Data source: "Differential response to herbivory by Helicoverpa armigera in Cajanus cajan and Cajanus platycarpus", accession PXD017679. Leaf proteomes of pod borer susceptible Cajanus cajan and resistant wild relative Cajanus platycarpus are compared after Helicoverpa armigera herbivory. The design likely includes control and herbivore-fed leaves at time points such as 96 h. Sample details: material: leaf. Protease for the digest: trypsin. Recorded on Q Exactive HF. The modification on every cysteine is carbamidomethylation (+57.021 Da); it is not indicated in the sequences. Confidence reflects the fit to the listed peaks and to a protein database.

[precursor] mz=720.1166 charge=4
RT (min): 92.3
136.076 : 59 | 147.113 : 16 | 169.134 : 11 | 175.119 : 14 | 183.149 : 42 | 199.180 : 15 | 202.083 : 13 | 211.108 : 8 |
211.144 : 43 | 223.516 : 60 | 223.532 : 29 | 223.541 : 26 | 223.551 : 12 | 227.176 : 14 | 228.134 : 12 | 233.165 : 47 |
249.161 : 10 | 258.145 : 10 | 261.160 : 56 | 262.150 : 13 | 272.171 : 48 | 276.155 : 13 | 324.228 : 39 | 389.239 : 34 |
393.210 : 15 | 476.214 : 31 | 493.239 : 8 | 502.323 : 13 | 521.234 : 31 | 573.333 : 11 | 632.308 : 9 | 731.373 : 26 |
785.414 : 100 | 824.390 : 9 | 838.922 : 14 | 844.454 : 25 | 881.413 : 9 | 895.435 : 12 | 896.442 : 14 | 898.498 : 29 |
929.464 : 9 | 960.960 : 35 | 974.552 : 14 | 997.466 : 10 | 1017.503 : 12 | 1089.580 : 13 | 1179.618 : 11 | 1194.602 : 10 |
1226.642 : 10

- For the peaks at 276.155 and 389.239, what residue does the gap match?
  That is a gap of 113.084, so it matches leucine or isoleucine (L/I) (residue mass 113.084).

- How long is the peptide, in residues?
  The peptide has 25 residues.

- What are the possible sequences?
  YGSNVPLLLMNSFNTHDDTQKIIEK
Probability correct: 0.99
Other possibilities: none

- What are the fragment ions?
  147.113	y1
276.155	y2
389.239	y3
502.323	y4
974.552	y8
1089.580	y9
1226.642	y10
895.435	y15²⁺
960.960	y16²⁺
1017.503	y17²⁺
521.234	b5
731.373	b7
844.454	b8
258.145	y2-H2O
493.239	a5
324.228	internal-PLL
136.076	Imm-Y

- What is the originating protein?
  UTP--glucose-1-phosphate uridylyltransferase (KK1_029960, A0A151S0L7), residues 125 to 149.

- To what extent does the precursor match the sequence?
  The mass error is -0.2 ppm, as the calculated m/z is 720.1167.

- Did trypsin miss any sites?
  1, after K21.

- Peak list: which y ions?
  y1, y2, y3, y4, y8, y9, y10, y15, y16 and y17.